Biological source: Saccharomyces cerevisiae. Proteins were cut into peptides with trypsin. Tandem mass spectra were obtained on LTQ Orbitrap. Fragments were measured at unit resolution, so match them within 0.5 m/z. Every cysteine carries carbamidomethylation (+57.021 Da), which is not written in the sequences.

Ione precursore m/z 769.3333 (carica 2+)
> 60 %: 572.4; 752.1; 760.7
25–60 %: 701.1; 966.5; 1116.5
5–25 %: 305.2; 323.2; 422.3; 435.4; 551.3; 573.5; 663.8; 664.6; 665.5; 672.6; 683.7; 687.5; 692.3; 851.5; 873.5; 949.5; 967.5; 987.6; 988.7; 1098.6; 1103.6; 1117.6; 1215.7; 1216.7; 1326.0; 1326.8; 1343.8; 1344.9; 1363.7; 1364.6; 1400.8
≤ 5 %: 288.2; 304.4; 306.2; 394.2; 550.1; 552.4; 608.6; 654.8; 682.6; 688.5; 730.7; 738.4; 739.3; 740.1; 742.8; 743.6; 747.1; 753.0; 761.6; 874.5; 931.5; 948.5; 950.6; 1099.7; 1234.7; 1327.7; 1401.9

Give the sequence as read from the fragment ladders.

Given a precursor m/z of 769.3333 and a charge of 2+, the neutral mass equals 1536.652 Da.

y series read C-terminus first; origin at water plus a proton (19.018):
y2 304.4: +285.4 = a gap that fits E + R, or V + W (order open)
y3 435.4: +131.0 = M
y4 572.4: +137.0 = H
y5 687.5: +115.1 = D
y6 873.5: +186.0 = W
y7 987.6: +114.1 = N
y8 1116.5: +128.9 = E
y9 1215.7: +99.2 = V
y10 1343.8: +128.1 = K/Q
y11 1400.8: +57.0 = G
Remainder from the last y ion to MH+: 136.9 = H

Stepping through the b ions from the N-terminus, beginning from a proton (1.007):
b 323.2: +322.2 = an unassigned stretch
b 422.3: +99.1 = V
b 551.3: +129.0 = E
b 851.5: +300.2 = a gap that fits H + Y, or N + W (order open)
b 966.5: +115.0 = D
b 1103.6: +137.1 = H
b 1234.7: +131.1 = M
b 1363.7: +129.0 = E
Whole peptide (MH+, less water) minus the last b ion: 155.9 = R

Match: HGQVENWDHMER, calculated mass 1536.653 Da. The mass differences alone cannot distinguish K from Q.

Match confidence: high, 99%
Peak annotations: 304.4: y2+, 435.4: y3+, 572.4: y4+, 687.5: y5+, 873.5: y6+, 987.6: y7+, 1116.5: y8+, 1215.7: y9+, 608.6: y9++, 1343.8: y10+, 1400.8: y11+, 701.1: y11++, 323.2: b3+, 422.3: b4+, 551.3: b5+, 851.5: b7+, 966.5: b8+, 1103.6: b9+, 1234.7: b10+, 1363.7: b11+, 1098.6: y8-H2O+, 305.2: b3-H2O+, 948.5: b8-H2O+, 949.5: b8-NH3+, 760.7: precursor-H2O++, 552.4: b5+ isotope, 573.5: y4+ isotope, 688.5: y5+ isotope, 874.5: y6+ isotope, 950.6: b8-NH3+ isotope, 967.5: b8+ isotope, 988.7: y7+ isotope, 1099.7: y8-H2O+ isotope, 1117.6: y8+ isotope, 1216.7: y9+ isotope, 1344.9: y10+ isotope, 1364.6: b11+ isotope, 1401.9: y11+ isotope